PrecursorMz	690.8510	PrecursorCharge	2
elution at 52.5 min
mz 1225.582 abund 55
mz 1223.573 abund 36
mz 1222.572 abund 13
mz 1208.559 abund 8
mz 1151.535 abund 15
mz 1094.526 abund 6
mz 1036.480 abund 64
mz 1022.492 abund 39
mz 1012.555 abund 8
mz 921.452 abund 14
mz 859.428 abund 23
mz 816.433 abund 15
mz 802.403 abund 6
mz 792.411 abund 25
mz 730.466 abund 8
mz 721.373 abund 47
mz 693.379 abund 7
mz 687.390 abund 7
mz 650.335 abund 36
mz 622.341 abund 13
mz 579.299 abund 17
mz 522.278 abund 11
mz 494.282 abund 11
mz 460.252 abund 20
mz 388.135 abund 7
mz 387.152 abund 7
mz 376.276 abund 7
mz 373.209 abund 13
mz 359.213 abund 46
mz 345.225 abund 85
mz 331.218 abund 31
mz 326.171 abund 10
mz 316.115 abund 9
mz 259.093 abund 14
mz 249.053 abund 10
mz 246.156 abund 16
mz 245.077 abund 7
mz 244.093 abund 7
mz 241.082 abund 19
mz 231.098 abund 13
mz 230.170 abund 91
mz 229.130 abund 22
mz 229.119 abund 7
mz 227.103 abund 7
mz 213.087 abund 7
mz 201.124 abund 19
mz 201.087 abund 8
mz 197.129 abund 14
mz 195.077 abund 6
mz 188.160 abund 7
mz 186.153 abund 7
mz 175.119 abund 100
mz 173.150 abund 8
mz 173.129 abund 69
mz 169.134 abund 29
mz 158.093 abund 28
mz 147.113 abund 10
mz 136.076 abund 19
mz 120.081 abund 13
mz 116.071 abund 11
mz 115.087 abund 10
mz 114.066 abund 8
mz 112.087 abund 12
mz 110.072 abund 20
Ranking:
#1 [+229.1629]-EYGAAAEDVAR (prob. 99%)
Chemical formula: C56[13C]4H94N15[15N]O21 | Error: -0.7 ppm | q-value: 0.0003 | Protein: Dihydrolipoyl dehydrogenase (Dld, Q9VVL7) | Taxon: Drosophila melanogaster | Neutral mass: 1379.687 Da | Cleavage: one end was not made by the enzyme | Residues the ladder does not order: none
Matched peaks:
112.09,imm(R-NH3)
136.08,imm(Y)
158.09,y1-NH3
175.12,y1
201.09,internal AE
229.13,y2-NH3
230.17,intact tag
245.08,internal ED
246.16,y2
316.12,internal AED
331.22,a1
345.23,y3
359.21,b1
387.15,internal AAED
460.25,y4
494.28,a2
522.28,b2
579.30,b3
622.34,a4
650.34,b4
693.38,a5
721.37,b5
792.41,b6
802.40,y8
859.43,y9
921.45,b7
1022.49,y10
1036.48,b8

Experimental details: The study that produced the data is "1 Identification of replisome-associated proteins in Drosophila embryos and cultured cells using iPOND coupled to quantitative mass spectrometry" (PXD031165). The origin of the sample is Drosophila melanogaster. EdU pulse (about 10 min) or thymidine chase (30 min), formaldehyde fixation, click biotinylation, streptavidin capture; trypsin digestion, TMT10plex labelling, MudPIT LC-MS/MS on Exploris 480 (embryos) or Q Exactive HF (S2 cells), Proteome Discoverer search results. Sample details: extract: iPOND streptavidin pull-down of EdU-labelled nascent chromatin; multiplexed conditions: EdU pulse and thymidine chase replicates. Digest: trypsin. How were the ions fragmented? By HCD.